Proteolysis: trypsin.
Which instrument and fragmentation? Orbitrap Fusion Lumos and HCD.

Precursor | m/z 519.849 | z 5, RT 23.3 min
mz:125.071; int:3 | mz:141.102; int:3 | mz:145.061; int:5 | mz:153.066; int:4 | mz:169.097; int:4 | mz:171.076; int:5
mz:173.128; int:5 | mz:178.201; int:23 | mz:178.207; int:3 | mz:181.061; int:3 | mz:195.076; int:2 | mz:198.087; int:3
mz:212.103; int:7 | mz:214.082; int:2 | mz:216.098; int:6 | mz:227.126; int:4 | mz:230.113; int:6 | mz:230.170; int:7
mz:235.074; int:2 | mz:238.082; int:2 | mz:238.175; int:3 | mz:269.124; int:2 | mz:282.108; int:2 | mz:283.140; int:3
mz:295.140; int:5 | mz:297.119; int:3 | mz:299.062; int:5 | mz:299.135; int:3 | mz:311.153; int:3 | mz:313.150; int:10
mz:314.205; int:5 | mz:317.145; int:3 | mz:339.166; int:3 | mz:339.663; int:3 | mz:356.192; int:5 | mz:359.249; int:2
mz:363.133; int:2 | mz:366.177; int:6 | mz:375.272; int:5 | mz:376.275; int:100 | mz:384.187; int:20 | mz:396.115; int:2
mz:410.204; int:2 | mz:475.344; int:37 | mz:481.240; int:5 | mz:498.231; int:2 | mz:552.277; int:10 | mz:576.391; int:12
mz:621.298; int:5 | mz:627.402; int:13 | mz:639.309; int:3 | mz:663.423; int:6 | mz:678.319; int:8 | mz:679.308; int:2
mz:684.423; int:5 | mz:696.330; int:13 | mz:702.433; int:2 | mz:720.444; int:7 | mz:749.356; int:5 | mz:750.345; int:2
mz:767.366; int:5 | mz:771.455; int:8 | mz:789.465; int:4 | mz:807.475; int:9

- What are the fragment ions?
  376.275 y1, 475.344 y2, 238.175 y2^2, 576.391 y3, 663.423 y4, 720.444 y5, 807.475 y6, 169.097 b2, 283.140 b3, 384.187 b4, 481.240 b5, 552.277 b6, 639.309 b7, 696.330 b8, 767.366 b9, 359.249 y1-17, 702.433 y5-18, 789.465 y6-18, 366.177 b4-18, 621.298 b7-18, 678.319 b8-18, 679.308 b8-17, 749.356 b9-18, 750.345 b9-17, 141.102 a2, 356.192 a4, 145.061 internal-SG, 198.087 internal-NT-18, 212.103 internal-PN, 216.098 internal-NT, 230.113 internal-QT, 235.074 internal-SM[Oxidation], 295.140 internal-PNT-18, 299.135 internal-SQT-18, 313.150 internal-PNT, 317.145 internal-SQT, 363.133 internal-M[Oxidation]SQ, 410.204 internal-PNTP, 498.231 internal-PASGAN, 230.170 intact tag

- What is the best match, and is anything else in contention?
  1) APNTPASGANGDGSM[Oxidation]SQTQSGSTVK[TMT6plex], almost certain